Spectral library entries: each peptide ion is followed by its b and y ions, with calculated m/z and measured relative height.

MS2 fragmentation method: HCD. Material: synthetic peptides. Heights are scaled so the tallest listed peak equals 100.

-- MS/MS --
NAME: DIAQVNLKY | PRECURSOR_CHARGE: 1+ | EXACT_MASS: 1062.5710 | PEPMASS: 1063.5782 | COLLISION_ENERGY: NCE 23
m/e|norm. int.|label
229.118|5|b2
300.155|3|b3
310.176|4|y2
423.260|3|y3
428.214|22|b4
527.282|33|b5
537.303|34|y4
636.372|16|y5
641.325|33|b6
754.409|100|b7
764.430|10|y6
835.467|15|y7
882.504|19|b8
948.551|12|y8

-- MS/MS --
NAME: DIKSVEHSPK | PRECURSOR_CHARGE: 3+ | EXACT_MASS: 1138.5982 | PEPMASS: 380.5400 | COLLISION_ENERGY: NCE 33
m/e|norm. int.|label
147.113|61|y1
229.118|9|b2
234.632|24|y4++
244.166|100|y2
299.153|6|y5++
331.198|58|y3
348.687|6|y6++
357.213|6|b3
392.203|33|y7++
405.211|12|b7++
444.245|27|b4
456.251|48|y8++
468.257|30|y4
543.314|6|b5
597.299|33|y5
672.356|18|b6
696.367|18|y6
783.400|55|y7
911.495|3|y8

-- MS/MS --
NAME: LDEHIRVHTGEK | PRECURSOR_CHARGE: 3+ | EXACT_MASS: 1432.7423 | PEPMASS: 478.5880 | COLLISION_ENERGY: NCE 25
m/e|norm. int.|label
147.113|9|y1
229.118|14|b2
333.177|2|y3
358.161|2|b3
382.706|3|b6++
413.730|7|y7++
432.240|2|b7++
434.225|5|y4
470.272|12|y8++
495.220|3|b4
500.770|5|b8++
538.802|20|y9++
571.283|3|y5
579.804|1|b10++
603.323|50|y10++
608.304|2|b5
644.326|27|b11++
660.836|100|y11++
670.352|1|y6

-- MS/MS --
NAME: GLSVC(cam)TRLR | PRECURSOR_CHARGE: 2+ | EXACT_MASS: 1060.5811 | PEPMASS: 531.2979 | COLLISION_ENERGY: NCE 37
m/e|norm. int.|label
171.113|91|b2
175.119|100|y1
258.145|71|b3
273.180|9|y4++
288.203|26|y2
353.195|12|y5++
357.213|5|b4
402.729|26|y6++
444.304|3|y3
446.245|64|y7++
502.787|16|y8++
517.244|5|b5
545.352|12|y4
705.382|36|y5
774.393|36|b7
804.451|10|y6
887.477|14|b8
891.483|24|y7

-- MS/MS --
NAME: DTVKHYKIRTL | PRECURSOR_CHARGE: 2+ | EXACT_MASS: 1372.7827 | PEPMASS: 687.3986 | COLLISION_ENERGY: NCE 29
m/e|norm. int.|label
217.082|17|b2
316.150|7|b3
389.251|15|y3
444.245|2|b4
465.780|34|y7++
502.335|17|y4
529.827|37|y8++
571.327|15|b9++
579.361|22|y9++
581.304|7|b5
621.851|10|b10++
629.885|46|y10++
744.367|12|b6
793.493|71|y6
930.552|100|y7
985.547|7|b8
1058.647|12|y8

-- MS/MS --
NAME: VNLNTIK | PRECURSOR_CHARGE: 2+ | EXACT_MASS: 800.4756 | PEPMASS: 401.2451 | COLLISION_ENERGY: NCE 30
m/e|norm. int.|label
147.113|23|y1
214.119|26|b2
260.197|12|y2
361.245|17|y3
441.246|8|b4
475.287|28|y4
588.372|64|y5
702.414|100|y6

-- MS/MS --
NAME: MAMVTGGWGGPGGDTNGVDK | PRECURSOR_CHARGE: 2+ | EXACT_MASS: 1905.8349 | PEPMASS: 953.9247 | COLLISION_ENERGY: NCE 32
m/e|norm. int.|label
147.113|8|y1
203.085|90|b2
262.140|26|y2
334.125|85|b3
361.208|3|y3
418.230|15|y4
433.194|10|b4
480.225|7|y10++
532.273|19|y5
534.241|5|b5
591.263|3|b6
630.286|7|y13++
633.320|43|y6
648.284|6|b7
737.831|2|y16++
748.347|12|y7
787.366|2|y17++
805.369|13|y8
834.364|6|b8
862.390|9|y9
891.385|7|b9
948.407|2|b10
959.443|58|y10
1016.464|52|y11
1073.486|100|y12
1259.565|27|y13
1316.587|23|y14
1373.608|50|y15
1474.656|52|y16
1573.724|7|y17